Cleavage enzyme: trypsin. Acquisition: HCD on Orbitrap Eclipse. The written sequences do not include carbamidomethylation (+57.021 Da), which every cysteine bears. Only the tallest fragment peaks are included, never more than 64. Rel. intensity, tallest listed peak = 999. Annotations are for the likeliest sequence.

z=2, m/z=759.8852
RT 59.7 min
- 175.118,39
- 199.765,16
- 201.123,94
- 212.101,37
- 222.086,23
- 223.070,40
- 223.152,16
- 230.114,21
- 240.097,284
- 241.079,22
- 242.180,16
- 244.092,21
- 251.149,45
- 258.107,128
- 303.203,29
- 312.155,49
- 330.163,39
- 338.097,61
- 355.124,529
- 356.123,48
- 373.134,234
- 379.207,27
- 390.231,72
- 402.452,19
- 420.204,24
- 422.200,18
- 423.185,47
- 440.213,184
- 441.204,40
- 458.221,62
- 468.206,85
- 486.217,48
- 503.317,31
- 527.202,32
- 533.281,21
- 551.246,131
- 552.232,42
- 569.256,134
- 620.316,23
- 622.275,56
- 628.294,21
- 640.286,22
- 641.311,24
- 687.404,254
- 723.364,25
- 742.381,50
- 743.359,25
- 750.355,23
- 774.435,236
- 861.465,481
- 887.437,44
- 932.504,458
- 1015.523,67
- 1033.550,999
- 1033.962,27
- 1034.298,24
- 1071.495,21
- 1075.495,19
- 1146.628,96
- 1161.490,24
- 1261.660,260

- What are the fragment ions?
  303.203: y3
390.231: y4
503.317: y5
687.404: y7
774.435: y8
861.465: y9
932.504: y10
1033.550: y11
1146.628: y12
1261.660: y13
258.107: b2
373.134: b3
486.217: b4
379.207: y8-NH3 2+
240.097: b2-H2O
241.079: b2-NH3
355.124: b3-H2O
468.206: b4-H2O
569.256: b5-H2O
640.286: b6-H2O
230.114: a2
458.221: a4
201.123: int(SL)
244.092: int(QD)
312.155: int(DIT-H2O)
330.163: int(DIT)

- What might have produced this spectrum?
  EQDITASSPSLSGVK
Estimated confidence: very strong
Lower-ranked matches: nothing close

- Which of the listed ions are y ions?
  y3, y4, y5, y7, y8, y9, y10, y11, y12 and y13.

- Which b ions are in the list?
  b2, b3 and b4.